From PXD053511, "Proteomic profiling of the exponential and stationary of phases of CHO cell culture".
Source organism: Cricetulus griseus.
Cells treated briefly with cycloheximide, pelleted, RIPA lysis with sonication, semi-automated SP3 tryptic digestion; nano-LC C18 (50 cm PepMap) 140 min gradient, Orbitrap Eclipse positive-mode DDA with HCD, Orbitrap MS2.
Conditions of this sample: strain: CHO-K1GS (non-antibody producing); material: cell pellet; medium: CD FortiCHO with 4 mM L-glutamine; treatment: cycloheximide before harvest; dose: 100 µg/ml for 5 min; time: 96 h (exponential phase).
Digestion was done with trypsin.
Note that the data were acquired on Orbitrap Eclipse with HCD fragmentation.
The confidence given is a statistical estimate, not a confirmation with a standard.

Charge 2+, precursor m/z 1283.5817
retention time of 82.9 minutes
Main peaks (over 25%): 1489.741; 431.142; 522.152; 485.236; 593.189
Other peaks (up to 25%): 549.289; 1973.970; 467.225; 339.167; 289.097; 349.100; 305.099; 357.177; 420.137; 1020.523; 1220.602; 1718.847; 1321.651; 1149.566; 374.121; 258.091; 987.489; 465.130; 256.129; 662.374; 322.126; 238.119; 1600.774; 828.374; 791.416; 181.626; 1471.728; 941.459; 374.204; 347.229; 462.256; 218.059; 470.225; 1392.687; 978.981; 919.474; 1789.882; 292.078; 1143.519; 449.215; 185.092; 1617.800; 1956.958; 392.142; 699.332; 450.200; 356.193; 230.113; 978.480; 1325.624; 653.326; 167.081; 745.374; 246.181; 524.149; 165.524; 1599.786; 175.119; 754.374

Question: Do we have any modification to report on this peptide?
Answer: Yes, this peptide carries acetylation on the N-terminus and carbamidomethylation on C3.

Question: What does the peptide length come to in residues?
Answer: Its length is 24 residues.

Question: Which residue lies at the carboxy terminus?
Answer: Lysine [K].

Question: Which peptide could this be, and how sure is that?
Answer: [+42.0106]-MMC[+57.0215]GAPSATQPATAETQEISDTVK, probability 0.99

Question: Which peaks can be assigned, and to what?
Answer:
246.18: y2
347.23: y3
462.26: y4
549.29: y5
662.37: y6
791.42: y7
919.47: y8
1020.52: y9
1149.57: y10
1220.60: y11
1321.65: y12
1392.69: y13
1489.74: y14
745.37: y14++
1617.80: y15
1718.85: y16
1789.88: y17
1973.97: y19
987.49: y19++
305.10: b2
465.13: b3
522.15: b4
593.19: b5
1471.73: y14-H2O
1599.79: y15-H2O
1600.77: y15-NH3
1956.96: y19-NH3
978.48: y19-H2O++
978.98: y19-NH3++
167.08: int PS-H2O
185.09: int PS
218.06: int C[+57.0215]G
230.11: int TQ
238.12: int APS-H2O
256.13: int APS
289.10: int C[+57.0215]GA
292.08: int MC[+57.0215]
349.10: int MC[+57.0215]G
357.18: int PSAT
420.14: int MC[+57.0215]GA
470.23: int PATAE
485.24: int PSATQ

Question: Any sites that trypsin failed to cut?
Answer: No site was missed.